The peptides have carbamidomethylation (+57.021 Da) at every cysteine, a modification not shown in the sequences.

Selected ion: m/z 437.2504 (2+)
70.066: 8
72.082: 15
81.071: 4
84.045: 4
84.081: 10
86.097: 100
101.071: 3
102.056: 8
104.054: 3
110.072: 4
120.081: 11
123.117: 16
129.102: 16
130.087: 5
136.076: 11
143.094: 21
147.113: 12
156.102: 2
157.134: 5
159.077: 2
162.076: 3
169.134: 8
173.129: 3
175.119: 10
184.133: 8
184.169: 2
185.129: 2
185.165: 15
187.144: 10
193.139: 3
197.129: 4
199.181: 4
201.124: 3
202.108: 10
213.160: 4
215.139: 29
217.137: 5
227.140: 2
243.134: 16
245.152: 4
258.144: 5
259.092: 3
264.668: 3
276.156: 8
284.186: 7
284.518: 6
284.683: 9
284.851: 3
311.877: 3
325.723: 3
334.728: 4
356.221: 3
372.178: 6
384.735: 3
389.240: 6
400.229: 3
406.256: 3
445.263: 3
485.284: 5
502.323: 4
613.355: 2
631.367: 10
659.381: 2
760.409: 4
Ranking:
  IEEILEK [more likely than not, 70%]
  LEELLEK [less likely, 30%]
Observed mass: 872.486 Da
Assignments for the first candidate: imm E-18 = 84.05 | imm K-17 = 84.08 | imm L/I = 86.10 | imm E = 102.06 | y1-18 = 129.10 | y1-17 = 130.09 | y1 = 147.11 | a2 = 215.14 | b2 = 243.13 | y2-18 = 258.14 | int. EE = 259.09 | y2 = 276.16 | int. EIL = 356.22 | b3 = 372.18 | y3 = 389.24 | y4 = 502.32 | y5-18 = 613.36 | y5 = 631.37 | y6 = 760.41

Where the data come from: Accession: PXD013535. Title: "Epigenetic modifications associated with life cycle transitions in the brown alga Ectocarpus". Taxonomy: Ectocarpus siliculosus. Sample conditions: strain: Ec32; material: histones from isolated nuclei; extract: acid-extracted histones, SDS-PAGE gel band, protease digest. The protease used was trypsin. Instrument used: Q Exactive HF-X. Fragmentation used: HCD.